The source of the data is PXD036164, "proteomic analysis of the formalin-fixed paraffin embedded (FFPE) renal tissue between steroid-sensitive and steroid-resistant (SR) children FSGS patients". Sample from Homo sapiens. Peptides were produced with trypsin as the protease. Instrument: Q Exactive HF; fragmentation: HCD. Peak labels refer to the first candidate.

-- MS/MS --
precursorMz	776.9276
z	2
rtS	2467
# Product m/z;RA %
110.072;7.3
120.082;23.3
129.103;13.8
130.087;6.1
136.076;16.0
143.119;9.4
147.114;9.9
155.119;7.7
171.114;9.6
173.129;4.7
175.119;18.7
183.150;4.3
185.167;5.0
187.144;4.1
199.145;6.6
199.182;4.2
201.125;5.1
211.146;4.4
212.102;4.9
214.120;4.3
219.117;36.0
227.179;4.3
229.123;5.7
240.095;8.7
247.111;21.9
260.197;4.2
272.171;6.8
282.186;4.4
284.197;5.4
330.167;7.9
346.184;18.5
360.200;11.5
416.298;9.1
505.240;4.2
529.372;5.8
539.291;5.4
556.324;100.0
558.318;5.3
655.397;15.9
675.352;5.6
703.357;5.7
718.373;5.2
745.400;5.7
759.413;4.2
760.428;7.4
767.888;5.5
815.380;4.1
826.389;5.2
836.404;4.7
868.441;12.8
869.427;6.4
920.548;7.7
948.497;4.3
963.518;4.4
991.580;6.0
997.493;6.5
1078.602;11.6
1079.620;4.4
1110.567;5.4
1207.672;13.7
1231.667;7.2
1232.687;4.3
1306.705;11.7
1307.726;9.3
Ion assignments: 147.114 is y1, 260.197 is y2, 529.372 is y4, 920.548 is y7, 991.580 is y8, 1078.602 is y9, 1207.672 is y10, 1306.705 is y11, 247.111 is b2, 346.184 is b3, 129.103 is y1-H2O, 130.087 is y1-NH3, 219.117 is a2, 136.076 is Imm-Y
Ranked matches:
#1 M[Oxidation]VVESAYEVIK[Formyl]LK [0.90]
PTMs: oxidation on M1 and formylation on K11
Precursor error: +12.1 ppm
Share of listed intensity explained: 30%
Cleavages seen: 8 of 12
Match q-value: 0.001
Source protein: L-lactate dehydrogenase B chain (LDHB, P07195)
Residues: 234-246
Protein's organism: Homo sapiens
Precursor neutral mass: 1551.841 Da
Residues the ladder does not order: M1-V2, Y7-V9, I10-K11